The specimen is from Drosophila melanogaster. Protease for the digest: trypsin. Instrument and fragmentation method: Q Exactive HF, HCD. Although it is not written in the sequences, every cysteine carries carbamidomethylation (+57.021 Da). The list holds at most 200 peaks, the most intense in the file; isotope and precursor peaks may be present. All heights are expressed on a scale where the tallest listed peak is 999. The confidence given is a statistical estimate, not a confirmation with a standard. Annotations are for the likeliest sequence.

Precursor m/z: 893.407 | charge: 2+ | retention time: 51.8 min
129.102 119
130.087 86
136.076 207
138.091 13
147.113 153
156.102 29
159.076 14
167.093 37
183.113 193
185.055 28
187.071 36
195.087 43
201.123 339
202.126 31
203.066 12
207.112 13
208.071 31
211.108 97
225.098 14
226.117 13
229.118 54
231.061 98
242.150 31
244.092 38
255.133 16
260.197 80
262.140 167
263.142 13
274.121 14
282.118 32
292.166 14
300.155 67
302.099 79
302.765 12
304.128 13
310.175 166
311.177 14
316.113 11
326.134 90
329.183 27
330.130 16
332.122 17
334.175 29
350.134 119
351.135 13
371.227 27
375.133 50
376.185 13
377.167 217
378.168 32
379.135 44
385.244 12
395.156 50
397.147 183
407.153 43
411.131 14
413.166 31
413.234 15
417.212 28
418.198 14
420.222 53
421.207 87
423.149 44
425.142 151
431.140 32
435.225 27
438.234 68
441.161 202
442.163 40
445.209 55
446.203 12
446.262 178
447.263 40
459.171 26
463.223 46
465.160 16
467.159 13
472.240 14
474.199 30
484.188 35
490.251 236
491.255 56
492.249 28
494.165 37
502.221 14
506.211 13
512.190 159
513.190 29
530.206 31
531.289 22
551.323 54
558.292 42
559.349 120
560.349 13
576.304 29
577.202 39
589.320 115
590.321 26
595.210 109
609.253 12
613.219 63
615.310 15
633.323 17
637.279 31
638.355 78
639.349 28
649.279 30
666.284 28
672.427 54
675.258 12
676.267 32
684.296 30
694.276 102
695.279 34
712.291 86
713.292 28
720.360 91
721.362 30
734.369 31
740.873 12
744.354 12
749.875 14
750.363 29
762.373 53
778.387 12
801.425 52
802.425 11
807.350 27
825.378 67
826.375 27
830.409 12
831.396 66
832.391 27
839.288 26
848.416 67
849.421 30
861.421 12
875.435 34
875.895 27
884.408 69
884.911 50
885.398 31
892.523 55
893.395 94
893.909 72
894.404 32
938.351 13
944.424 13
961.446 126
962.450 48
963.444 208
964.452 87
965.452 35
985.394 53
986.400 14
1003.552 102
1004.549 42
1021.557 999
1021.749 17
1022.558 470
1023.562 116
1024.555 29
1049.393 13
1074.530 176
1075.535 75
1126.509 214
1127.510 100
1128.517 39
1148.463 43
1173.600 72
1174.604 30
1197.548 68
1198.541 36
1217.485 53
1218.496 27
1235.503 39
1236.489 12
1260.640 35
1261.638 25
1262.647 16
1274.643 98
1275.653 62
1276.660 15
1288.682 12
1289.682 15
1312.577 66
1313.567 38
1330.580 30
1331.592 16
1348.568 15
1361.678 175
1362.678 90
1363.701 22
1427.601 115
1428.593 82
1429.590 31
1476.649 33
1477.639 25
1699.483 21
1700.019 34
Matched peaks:
147.11  y1
310.18  y2
438.23  y3
551.32  y4
638.36  y5
801.43  y6
961.45  y7
1074.53  y8
1173.60  y9
1274.64  y10
1361.68  y11
749.88  y12^2
778.39  y13^2
231.06  b2
425.14  b4
613.22  b6
712.29  b7
825.38  b8
985.39  b9
1148.46  b10
1235.50  b11
1348.57  b12
1476.65  b13
129.10  y1-H2O
130.09  y1-NH3
292.17  y2-H2O
420.22  y3-H2O
421.21  y3-NH3
944.42  y7-NH3
740.87  y12-H2O^2
494.17  b5-H2O
595.21  b6-H2O
694.28  b7-H2O
807.35  b8-H2O
1217.49  b11-H2O
609.25  b11-H2O^2
1330.58  b12-H2O
203.07  a2
397.15  a4
684.30  a7
884.41  precursor-H2O^2
282.12  internal GHS
329.18  internal SLQ
411.13  internal CYS
492.25  internal YSLQ
136.08  Imm-Y
311.18  y2 iso1
695.28  b7-H2O iso1
713.29  b7 iso1
802.43  y6 iso1
826.38  b8 iso1
884.91  precursor-H2O^2 iso1
962.45  y7 iso1
986.40  b9 iso1
1075.54  y8 iso1
1174.60  y9 iso1
1218.50  b11-H2O iso1
1275.65  y10 iso1
1276.66  y10 iso2
1331.59  b12-H2O iso1
1362.68  y11 iso1
Sequence: DDGHSTVLCYSLQYK 99%
Calculated mass: 1784.8039 Da; Matched intensity: 31%; Backbone bonds with an ion: 13 of 14; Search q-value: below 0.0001; Source protein: Protein Obscurin (Obsc, A8DYP0); Location: 3773-3787; Organism: Drosophila melanogaster; Neutral mass: 1784.799 Da